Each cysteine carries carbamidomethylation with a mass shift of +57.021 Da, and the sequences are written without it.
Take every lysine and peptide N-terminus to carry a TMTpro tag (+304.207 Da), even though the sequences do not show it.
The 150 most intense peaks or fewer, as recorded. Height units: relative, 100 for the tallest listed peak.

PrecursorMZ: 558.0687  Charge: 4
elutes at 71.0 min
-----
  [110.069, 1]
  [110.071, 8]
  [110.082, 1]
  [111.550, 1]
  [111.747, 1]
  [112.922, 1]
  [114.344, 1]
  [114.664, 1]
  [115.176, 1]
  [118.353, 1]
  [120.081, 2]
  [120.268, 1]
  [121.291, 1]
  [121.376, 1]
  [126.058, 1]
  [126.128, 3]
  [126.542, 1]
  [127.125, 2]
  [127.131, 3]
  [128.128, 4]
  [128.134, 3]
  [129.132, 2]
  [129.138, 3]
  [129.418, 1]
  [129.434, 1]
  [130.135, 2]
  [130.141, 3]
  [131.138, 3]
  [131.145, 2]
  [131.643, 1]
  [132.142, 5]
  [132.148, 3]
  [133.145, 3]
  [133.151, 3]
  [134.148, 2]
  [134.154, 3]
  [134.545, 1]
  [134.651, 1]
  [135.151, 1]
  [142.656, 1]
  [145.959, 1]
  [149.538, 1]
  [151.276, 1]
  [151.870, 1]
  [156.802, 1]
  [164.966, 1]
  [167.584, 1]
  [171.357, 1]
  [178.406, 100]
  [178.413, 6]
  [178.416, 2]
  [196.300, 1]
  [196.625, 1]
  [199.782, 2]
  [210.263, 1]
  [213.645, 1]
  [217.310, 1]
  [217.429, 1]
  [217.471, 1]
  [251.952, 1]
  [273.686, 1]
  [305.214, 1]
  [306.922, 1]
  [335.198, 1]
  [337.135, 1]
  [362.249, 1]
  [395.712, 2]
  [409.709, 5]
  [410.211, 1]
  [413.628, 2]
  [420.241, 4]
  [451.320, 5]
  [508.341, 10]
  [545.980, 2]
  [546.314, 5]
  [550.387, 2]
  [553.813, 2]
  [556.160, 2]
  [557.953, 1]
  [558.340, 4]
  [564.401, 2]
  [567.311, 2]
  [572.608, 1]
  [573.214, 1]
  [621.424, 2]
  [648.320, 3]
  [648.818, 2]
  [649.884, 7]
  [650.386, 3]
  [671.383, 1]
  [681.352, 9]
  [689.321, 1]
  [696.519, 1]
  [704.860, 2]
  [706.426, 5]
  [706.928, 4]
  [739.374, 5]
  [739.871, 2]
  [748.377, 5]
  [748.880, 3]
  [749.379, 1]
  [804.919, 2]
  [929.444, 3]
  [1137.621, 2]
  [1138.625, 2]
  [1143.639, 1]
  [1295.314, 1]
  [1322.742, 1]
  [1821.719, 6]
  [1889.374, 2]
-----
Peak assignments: 451.320 -> y1 +K, 508.341 -> y2 +G, 621.424 -> y3 +L, 649.884 -> y9^2, 706.426 -> y10^2 +I, 420.241 -> b1 +D, 567.311 -> b2 +F, 681.352 -> b3 +N, 409.709 -> b4^2 +H, 648.320 -> b8^2, 704.860 -> b9^2 +L, 748.377 -> b10^2 +S, 804.919 -> b11^2 +L, 739.374 -> b10-18^2, 553.813 -> precursor-17^4, 110.071 -> immonium H, 120.081 -> immonium F, 305.214 -> intact tag, 126.128 -> reporter, 127.125 -> reporter, 127.131 -> reporter, 128.128 -> reporter, 128.134 -> reporter, 129.132 -> reporter, 129.138 -> reporter, 130.135 -> reporter, 130.141 -> reporter, 131.138 -> reporter, 131.145 -> reporter, 132.142 -> reporter, 132.148 -> reporter, 133.145 -> reporter, 133.151 -> reporter, 134.148 -> reporter, 134.154 -> reporter, 135.151 -> reporter, 410.211 -> b4^2 M+1, 648.818 -> b8^2 M+1, 650.386 -> y9^2 M+1, 706.928 -> y10^2 M+1, 739.871 -> b10-18^2 M+1, 748.880 -> b10^2 M+1, 749.379 -> b10^2 M+2
Candidates, best first:
1) DFNHINVELSLLGK with a sodium ion in place of a proton (+21.982 Da); the site is not settled (probable)
Precursor neutral mass: 2228.246 Da

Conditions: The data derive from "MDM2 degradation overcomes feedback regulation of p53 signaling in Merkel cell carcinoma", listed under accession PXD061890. Taxon: Homo sapiens. Digestion was done with trypsin. These are HCD spectra acquired on Orbitrap Fusion Lumos.